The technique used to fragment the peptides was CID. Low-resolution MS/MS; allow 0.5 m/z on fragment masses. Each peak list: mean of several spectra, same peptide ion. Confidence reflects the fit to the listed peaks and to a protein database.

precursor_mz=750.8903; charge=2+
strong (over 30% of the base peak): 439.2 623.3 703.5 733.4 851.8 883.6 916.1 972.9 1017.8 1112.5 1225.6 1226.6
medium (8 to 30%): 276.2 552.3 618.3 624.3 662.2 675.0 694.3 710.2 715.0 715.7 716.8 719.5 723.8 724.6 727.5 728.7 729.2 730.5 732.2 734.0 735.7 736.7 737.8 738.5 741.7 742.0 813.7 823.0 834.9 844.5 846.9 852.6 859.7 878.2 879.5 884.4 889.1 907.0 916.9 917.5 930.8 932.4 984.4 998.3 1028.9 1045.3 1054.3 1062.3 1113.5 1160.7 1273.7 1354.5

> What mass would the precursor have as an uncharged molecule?
From (m/z − 1.00728) × 2 we get 1499.766 Da.

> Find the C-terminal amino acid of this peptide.
Lysine (K)

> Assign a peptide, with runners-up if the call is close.
FQLNDFIALYEK (confidence 99%)

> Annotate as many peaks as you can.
[(1225.6, "y_10"), (1112.5, "y_9"), (623.3, "y_5"), (1226.6, "y_10 iso1"), (439.2, "y_3"), (883.6, "y_7"), (276.2, "y_2 or b_2"), (741.7, "parent-H2O++"), (998.3, "y_8"), (1113.5, "y_9 iso1"), (552.3, "y_4"), (1354.5, "b_11"), (618.3, "b_5"), (624.3, "y_5 iso1"), (932.4, "b_8-NH3"), (884.4, "y_7 iso1")]